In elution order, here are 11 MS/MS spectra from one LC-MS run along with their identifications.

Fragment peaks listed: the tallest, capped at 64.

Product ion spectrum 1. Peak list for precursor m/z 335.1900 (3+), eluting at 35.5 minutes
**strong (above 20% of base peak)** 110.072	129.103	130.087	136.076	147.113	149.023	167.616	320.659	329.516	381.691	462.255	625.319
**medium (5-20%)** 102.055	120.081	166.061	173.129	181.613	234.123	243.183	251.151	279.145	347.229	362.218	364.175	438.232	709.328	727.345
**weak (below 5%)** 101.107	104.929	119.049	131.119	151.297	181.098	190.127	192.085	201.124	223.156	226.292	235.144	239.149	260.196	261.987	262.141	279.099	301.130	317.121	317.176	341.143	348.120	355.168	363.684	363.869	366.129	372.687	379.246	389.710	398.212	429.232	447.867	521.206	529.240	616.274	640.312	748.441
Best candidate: KIHYDSIK, probability 0.99
Organism: Homo sapiens | Observed mass: 1002.548 Da | Order not shown by the fragments: none
Assigned peaks:
101.107  a1
110.072  H immonium
129.103  y1-H2O
130.087  y1-NH3
136.076  Y immonium
147.113  y1
173.129  int. SI-CO
181.613  b3-NH3++
190.127  b3++
201.124  int. SI
223.156  int. IH-CO
251.151  int. IH
260.196  y2
279.099  int. YD
301.130  int. HY
320.659  b5-NH3++
329.516  precursor-NH3+++
347.229  y3
348.120  int. YDS-H2O
362.218  b3-NH3
363.684  b6-H2O++
364.175  b6-NH3++
366.129  int. YDS
372.687  b6++
379.246  b3
381.691  y6++
429.232  b7++
438.232  y7++
462.255  y4
529.240  int. IHYD
625.319  y5
640.312  b5-NH3
727.345  b6-NH3

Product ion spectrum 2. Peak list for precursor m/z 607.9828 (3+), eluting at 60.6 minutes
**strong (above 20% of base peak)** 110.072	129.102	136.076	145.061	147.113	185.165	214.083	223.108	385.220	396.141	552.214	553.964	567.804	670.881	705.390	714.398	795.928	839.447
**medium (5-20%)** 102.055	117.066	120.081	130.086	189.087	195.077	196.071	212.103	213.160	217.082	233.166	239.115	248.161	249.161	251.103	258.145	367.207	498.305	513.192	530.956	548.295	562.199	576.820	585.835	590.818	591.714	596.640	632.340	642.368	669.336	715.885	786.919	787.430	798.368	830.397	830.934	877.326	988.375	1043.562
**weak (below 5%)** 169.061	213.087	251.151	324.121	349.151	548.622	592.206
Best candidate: GSSYSGLLERHHIHTK, probability 0.99
Organism: Homo sapiens | Observed mass: 1820.927 Da | Order not shown by the fragments: G1-S2, L8-H12
Assigned peaks:
102.055  E immonium
110.072  H immonium
117.066  a2
129.102  y1-H2O
130.086  y1-NH3
136.076  Y immonium
145.061  b2
147.113  y1
214.083  b3-H2O
223.108  int. SY-CO
239.115  int. HT
248.161  y2
251.103  int. SY
251.151  int. HI
258.145  int. SGL
367.207  y3-H2O
385.220  y3
498.305  y4
530.956  y13+++
576.820  y9-H2O++
585.835  y9++
642.368  y10++
670.881  y11++
705.390  y12-H2O++
714.398  y12++
786.919  y13-H2O++
795.928  y13++
830.934  y14-NH3++
839.447  y14++

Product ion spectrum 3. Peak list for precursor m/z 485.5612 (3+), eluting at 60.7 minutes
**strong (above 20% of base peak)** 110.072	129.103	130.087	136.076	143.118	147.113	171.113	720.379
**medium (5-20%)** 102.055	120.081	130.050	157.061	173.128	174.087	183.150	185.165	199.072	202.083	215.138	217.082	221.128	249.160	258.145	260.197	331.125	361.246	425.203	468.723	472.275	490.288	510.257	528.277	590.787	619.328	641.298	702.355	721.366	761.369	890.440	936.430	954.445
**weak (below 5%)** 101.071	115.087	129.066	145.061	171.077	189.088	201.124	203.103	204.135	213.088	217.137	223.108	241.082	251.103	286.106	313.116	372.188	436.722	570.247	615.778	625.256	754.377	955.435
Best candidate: GLNSESM(+15.99)TEETLK, probability 0.99
Organism: Homo sapiens | Observed mass: 1453.662 Da | Order not shown by the fragments: G1-L2, N3-S4, S6-M7
Assigned peaks:
102.055  E immonium
129.103  y1-H2O
130.087  y1-NH3
143.118  a2
147.113  y1
171.113  b2
174.087  int. NS-CO
189.088  int. SE-CO
199.072  int. SE-H2O
202.083  int. NS
215.138  int. TL
217.082  int. SE
260.197  y2
313.116  int. NSE-H2O
331.125  int. NSE
361.246  y3
372.188  b4
425.203  y7-H2O++
468.723  y8-H2O++
472.275  y4-H2O
490.288  y4
570.247  b6-H2O
619.328  y5
720.379  y6
936.430  y8-H2O
954.445  y8

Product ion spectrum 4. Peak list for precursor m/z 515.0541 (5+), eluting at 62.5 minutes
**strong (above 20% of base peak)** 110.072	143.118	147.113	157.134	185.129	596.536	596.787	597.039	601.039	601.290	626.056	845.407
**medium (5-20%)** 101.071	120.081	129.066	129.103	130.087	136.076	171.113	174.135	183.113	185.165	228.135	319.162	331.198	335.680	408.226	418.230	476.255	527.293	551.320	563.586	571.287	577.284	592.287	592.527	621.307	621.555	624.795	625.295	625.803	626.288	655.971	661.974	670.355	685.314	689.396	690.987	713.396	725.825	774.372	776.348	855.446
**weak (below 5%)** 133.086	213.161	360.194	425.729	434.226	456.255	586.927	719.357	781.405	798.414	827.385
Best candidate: AVGRLEAVSHTSDMHRGYADSPSK, probability 0.90
Organism: Homo sapiens | Observed mass: 2570.234 Da | Order not shown by the fragments: A1-V2, R4-S9, S12-D13, M14-D20, P22-S23
Assigned peaks:
110.072  H immonium
129.103  y1-H2O
130.087  y1-NH3
136.076  Y immonium
143.118  a2
147.113  y1
171.113  b2
228.135  b3
331.198  y3
418.230  y4
456.255  int. GRLE
563.586  y15+++
624.795  y11++
625.295  y11++ M+1
725.825  y13++
776.348  y14++

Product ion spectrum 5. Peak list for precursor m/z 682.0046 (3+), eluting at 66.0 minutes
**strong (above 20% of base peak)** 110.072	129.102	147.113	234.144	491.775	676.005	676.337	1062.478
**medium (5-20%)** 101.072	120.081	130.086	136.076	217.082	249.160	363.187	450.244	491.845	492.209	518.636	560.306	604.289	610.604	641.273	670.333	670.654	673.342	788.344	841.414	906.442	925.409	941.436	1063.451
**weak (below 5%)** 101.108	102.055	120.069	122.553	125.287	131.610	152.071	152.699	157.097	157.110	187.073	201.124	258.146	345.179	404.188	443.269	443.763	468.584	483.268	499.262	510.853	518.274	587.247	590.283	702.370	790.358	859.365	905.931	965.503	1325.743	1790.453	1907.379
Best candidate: RPRGVSLTN(+0.98)HHFYDESK, probability 0.90
Organism: Homo sapiens | Observed mass: 2042.992 Da | Order not shown by the fragments: R1-N9, Y13-D14
Assigned peaks:
101.108  K immonium
102.055  E immonium
110.072  H immonium
120.081  F immonium
129.102  y1-H2O
130.086  y1-NH3
136.076  Y immonium
147.113  y1
157.097  int. GV
201.124  int. SL
217.082  int. TN(+0.98)
234.144  y2
345.179  y3-H2O
363.187  y3
483.268  b9-NH3++
491.775  b9++
560.306  b10++
641.273  y5
676.005  precursor-H2O+++
676.337  precursor-NH3+++
702.370  b12++
788.344  y6
841.414  b14++
905.931  b15++
925.409  y7
965.503  b9-NH3
1062.478  y8

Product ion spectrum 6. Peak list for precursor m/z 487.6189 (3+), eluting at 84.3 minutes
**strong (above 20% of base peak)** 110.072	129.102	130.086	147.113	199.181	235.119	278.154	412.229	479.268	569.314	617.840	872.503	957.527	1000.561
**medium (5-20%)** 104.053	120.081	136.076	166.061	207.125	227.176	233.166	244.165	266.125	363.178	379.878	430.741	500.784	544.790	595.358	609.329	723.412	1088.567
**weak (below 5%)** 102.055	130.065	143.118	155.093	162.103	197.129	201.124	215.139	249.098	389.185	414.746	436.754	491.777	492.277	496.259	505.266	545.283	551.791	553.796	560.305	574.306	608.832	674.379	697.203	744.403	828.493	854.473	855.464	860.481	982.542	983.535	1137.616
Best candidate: LLPHQPRIVEMK, probability 0.99
Observed mass: 1459.835 Da | Order not shown by the fragments: P6-E10
Assigned peaks:
102.055  E immonium
104.053  M immonium
110.072  H immonium
129.102  y1-H2O
130.086  y1-NH3
147.113  y1
199.181  a2
207.125  int. PH-CO
227.176  b2
235.119  int. PH
266.125  int. HQ
278.154  y2
363.178  int. PHQ
379.878  y9+++
389.185  y3-H2O
412.229  y10+++
436.754  y7++
491.777  y8-H2O++
500.784  y8++
560.305  y9-H2O++
569.314  y9++
595.358  int. PRIVE
608.832  y10-H2O++
609.329  y10-NH3++
617.840  y10++
674.379  y11++
872.503  y7
982.542  y8-H2O
983.535  y8-NH3
1000.561  y8
1137.616  y9

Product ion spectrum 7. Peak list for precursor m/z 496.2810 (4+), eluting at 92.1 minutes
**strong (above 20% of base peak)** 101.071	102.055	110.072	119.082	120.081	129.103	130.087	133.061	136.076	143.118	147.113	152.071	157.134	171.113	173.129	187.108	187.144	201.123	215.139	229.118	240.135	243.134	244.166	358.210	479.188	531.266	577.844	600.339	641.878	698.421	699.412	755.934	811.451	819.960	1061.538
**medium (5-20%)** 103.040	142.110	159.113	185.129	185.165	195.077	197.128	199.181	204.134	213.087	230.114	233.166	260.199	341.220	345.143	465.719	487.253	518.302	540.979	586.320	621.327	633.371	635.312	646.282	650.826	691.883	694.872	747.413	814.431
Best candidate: IETQDIQALRFHRNLK, probability 0.99
Organism: Homo sapiens | Observed mass: 1981.095 Da | Order not shown by the fragments: I1-E2, A8-N14
Assigned peaks:
101.071  Q immonium
102.055  E immonium
110.072  H immonium
120.081  F immonium
129.103  y1-H2O
130.087  y1-NH3
147.113  y1
215.139  a2
243.134  b2
260.199  y2
345.143  int. TQD
577.844  y9++
633.371  y10-NH3++
641.878  y10++
698.421  y11++
747.413  y12-NH3++
755.934  y12++
811.451  y13-NH3++
819.960  y13++

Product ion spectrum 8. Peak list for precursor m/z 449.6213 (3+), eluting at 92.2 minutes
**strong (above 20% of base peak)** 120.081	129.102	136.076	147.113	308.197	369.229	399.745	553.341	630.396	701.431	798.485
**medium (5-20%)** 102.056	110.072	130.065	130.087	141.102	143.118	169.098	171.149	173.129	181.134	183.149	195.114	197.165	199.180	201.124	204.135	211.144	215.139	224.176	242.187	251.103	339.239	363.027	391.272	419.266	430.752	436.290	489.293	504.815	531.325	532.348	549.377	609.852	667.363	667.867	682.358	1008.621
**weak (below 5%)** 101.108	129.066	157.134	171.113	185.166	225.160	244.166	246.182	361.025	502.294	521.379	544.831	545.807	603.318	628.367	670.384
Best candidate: KLPPLPAVERVK, probability 0.99
Organism: Homo sapiens | Observed mass: 1345.842 Da | Order not shown by the fragments: K1-L2, E9-R10
Assigned peaks:
101.108  a1
102.056  E immonium
129.102  y1-H2O
130.087  y1-NH3
141.102  int. PA-CO
143.118  int. AV-CO
147.113  y1
169.098  int. PA
171.113  int. AV
183.149  int. LP-CO
195.114  int. PP
211.144  int. LP
224.176  b2-H2O
225.160  b2-NH3
242.187  b2
246.182  y2
308.197  int. LPP
339.239  b3
369.229  y10+++
399.745  y7++
419.266  b4-NH3
436.290  b4
504.815  y9++
521.379  a5
531.325  y4
532.348  b5-NH3
544.831  y10-NH3++
549.377  b5
553.341  y10++
630.396  y5
701.431  y6
798.485  y7
1008.621  y9

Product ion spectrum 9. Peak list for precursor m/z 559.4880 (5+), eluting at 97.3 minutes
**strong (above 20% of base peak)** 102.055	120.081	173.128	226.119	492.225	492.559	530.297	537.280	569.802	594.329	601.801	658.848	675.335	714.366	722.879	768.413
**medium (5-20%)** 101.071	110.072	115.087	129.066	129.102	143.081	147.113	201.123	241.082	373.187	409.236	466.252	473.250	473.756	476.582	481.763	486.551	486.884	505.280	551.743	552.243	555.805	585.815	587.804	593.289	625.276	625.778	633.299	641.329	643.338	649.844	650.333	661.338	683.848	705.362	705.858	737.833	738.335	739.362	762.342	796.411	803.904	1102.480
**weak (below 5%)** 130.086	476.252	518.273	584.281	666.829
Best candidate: GM(+15.99)RIVRSEQEFQEQLESARREAK, probability 0.90
Organism: Homo sapiens | Observed mass: 2792.404 Da | Order not shown by the fragments: G1-E8, S17-A22
Assigned peaks:
101.071  Q immonium
102.055  E immonium
120.081  F immonium
129.102  y1-H2O
130.086  y1-NH3
147.113  y1
201.123  y2-NH3
409.236  y7++
473.250  b8++
473.756  y8++
530.297  y9++
537.280  b9++
585.815  y10-NH3++
593.289  b10-NH3++
594.329  y10++
601.801  b10++
649.844  y11-H2O++
650.333  y11-NH3++
658.848  y11++
675.335  b11++
714.366  y12-NH3++
722.879  y12++
739.362  b12++
796.411  y13++

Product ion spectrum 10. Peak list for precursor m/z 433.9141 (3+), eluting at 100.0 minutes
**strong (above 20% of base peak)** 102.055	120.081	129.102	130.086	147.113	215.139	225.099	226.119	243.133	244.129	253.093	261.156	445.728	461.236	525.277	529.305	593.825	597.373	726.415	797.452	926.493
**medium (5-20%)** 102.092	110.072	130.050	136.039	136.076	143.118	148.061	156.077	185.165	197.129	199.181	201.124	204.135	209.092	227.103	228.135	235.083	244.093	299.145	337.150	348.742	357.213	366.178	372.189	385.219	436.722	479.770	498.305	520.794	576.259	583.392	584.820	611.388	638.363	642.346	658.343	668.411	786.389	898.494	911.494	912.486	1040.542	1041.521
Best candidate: LEVRLLDAENK, probability 0.99
Organism: Homo sapiens | Observed mass: 1298.720 Da | Order not shown by the fragments: A8-E9
Assigned peaks:
102.055  E immonium
129.102  y1-H2O
130.086  y1-NH3
147.113  y1
215.139  a2
243.133  b2
244.093  int. EN
244.129  y2-NH3
261.156  y2
372.189  y3-H2O
385.219  int. EVR
461.236  y4
479.770  y8++
498.305  b4
520.794  y9-NH3++
529.305  y9++
576.259  y5
583.392  a5
584.820  y10-H2O++
593.825  y10++
611.388  b5

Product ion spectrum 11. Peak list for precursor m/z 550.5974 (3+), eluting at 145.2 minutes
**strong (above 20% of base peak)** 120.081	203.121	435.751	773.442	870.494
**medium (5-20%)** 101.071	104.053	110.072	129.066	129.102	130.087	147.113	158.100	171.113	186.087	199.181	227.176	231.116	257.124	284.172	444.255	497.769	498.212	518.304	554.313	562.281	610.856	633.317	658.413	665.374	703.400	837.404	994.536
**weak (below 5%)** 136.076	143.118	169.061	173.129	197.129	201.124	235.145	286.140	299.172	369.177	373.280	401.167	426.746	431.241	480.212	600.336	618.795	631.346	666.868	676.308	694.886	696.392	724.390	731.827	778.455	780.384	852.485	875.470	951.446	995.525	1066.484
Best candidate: LGQN(+0.98)GLDNGFAMFHK, probability 0.99
Organism: Homo sapiens | Observed mass: 1648.770 Da | Order not shown by the fragments: L1-G2, G5-L6
Assigned peaks:
101.071  Q immonium
104.053  M immonium
110.072  H immonium
120.081  F immonium
129.102  y1-H2O
130.087  y1-NH3
143.118  a2
147.113  y1
171.113  b2
284.172  y2
286.140  int. N(+0.98)GL
299.172  b3
401.167  int. N(+0.98)GLD
431.241  y3
562.281  y4
618.795  y11++
633.317  y5
676.308  y12++
731.827  y13-NH3++
780.384  y6
837.404  y7
951.446  y8
1066.484  y9

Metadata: The origin of the sample is Homo sapiens. The sample: method: Q Exactive, LC-MS/MS. The enzyme used for digestion was trypsin. Fragmented using HCD.